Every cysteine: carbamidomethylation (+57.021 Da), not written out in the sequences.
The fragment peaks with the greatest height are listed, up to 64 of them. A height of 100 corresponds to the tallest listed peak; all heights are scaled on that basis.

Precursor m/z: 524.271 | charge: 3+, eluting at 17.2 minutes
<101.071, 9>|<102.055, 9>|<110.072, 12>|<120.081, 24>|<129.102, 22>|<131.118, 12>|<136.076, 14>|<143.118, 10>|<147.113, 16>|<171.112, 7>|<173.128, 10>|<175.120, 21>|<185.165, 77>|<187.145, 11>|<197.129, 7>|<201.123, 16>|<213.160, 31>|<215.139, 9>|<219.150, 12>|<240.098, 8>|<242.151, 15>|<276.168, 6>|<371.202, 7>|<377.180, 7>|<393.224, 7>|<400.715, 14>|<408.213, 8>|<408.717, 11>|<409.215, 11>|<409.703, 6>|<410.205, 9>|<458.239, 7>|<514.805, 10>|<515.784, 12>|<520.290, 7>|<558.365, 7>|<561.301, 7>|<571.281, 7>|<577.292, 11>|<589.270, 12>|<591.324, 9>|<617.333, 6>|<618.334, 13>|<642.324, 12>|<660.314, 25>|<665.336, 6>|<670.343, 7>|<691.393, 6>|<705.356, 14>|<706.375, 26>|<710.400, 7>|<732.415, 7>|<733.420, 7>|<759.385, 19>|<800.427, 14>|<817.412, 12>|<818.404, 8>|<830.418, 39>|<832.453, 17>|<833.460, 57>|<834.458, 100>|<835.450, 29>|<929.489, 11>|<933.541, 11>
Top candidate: LQSGANAVAVAMSHSK - almost certain
Molecular formula: C65H111N21O22S
Protein: Methyl-accepting chemotaxis protein (VC_A0923, Q9KL26)
Position in protein: 545-560
Species: Vibrio cholerae
Neutral mass: 1569.791 Da
Fragment matches: 830.418 y8; 660.314 y6; 129.102 y1-H2O; 759.385 y7; 147.113 y1; 242.151 b2; 110.072 imm(H); 589.270 y5; 642.324 b7; 929.489 y9; 101.071 imm(Q); 458.239 y4; 371.202 y3; 571.281 b6; 665.336 y14++

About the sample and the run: Sampled organism(s): Vibrio cholerae O1 biovar El Tor str. N16961. Recorded for this sample: strain: N16961; material: membrane fraction; fraction: gel band 10. Proteins were cut into peptides with trypsin. Recorded on Orbitrap Fusion Lumos.